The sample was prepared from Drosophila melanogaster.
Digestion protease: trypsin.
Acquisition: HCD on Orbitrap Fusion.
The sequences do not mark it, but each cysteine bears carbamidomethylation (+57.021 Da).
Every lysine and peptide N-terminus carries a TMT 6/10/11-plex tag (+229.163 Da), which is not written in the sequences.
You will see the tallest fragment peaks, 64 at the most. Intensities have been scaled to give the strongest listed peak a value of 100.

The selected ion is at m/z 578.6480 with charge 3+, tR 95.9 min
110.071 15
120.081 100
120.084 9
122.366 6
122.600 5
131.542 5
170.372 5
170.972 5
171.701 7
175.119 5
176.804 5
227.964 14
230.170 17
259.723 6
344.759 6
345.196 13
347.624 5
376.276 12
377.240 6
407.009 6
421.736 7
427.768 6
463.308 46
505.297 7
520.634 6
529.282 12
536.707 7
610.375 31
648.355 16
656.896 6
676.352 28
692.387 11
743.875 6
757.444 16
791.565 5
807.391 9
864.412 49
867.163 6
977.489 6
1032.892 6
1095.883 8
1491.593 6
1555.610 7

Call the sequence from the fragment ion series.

The neutral mass of the precursor (m/z 578.6480, 3+) is 1732.922 Da.

y ions read from the C-terminal end; the starting point is water plus a proton (19.018):
y1 376.276: +357.258 = K(+229.16)
y2 463.308: +87.032 = S
y3 610.375: +147.067 = F
y4 757.444: +147.069 = F
MH+ - last y ion: 976.49 = an unread stretch

For the b series, read from the N-terminus and start from a proton (1.007):
b1 345.196: +344.189 = D with the terminal +229.16
b3 529.282: +184.086 = tentatively P + S, order unknown
b4 676.352: +147.070 = F
b5 807.391: +131.039 = M
b6 864.412: +57.021 = G
b7 977.489: +113.077 = L/I

Together the steps give D[184.086]FMGLFFSK, with each open stretch written as its mass. L is written for L/I.

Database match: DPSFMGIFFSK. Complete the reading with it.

PS weighs 184.085, for the gap of 184.086.
Total: 1732.926 Da calculated, 1732.922 Da from the precursor.

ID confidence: confident, 99%
Peak identities:
F immonium 120.08
intact tag 230.17
b1 345.20
y1 376.28
y2 463.31
b3 529.28
y3 610.38
a4 648.36
b4 676.35
y4 757.44
b5 807.39
b6 864.41
b7 977.49